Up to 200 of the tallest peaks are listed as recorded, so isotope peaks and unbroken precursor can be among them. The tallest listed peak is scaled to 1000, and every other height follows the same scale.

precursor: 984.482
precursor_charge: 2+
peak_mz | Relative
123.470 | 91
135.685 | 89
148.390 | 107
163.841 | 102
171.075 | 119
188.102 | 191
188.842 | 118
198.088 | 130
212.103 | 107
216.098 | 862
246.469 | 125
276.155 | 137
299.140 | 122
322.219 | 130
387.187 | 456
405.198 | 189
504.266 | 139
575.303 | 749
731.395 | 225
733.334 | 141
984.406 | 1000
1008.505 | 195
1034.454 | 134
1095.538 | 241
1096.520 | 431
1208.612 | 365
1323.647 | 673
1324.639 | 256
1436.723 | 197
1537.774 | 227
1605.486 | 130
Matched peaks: a2 = 188.102, b2-H2O = 198.088, b2 = 216.098, y2 = 276.155, y3-H2O = 387.187, y3 = 405.198, y4 = 504.266, y5 = 575.303, y7 = 731.395, y9 = 1008.505, y10 = 1095.538, y11 = 1208.612, y12 = 1323.647, y13 = 1436.723, y14 = 1537.774
Possible sequences:
* NTSQTLDLSNYGVAVEEK | 99%
Mods: none | Elemental formula: C83H134N22O33 | Monoisotopic mass: 1966.9484 Da | Intensity explained: 61% | Cleavages seen: 12 of 17 | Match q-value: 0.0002 | Protein's organism: Trichoplusia ni | Stretches of unproven order: N1-T2, S3-Q4, N10-Y11, G12-V13, E17-K18

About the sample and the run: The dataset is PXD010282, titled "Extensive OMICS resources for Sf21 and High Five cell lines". Species listed for the study: Spodoptera frugiperda and Trichoplusia ni. Sample details: strain: High Five; material: cells; extract: tryptic peptides, high pH reversed-phase prefractionated; method: MaxQuant Andromeda peak list, HCD FTMS. enzyme=trypsin. The peak lists were processed by MaxQuant, which moves fragments of known charge to their 1+ m/z.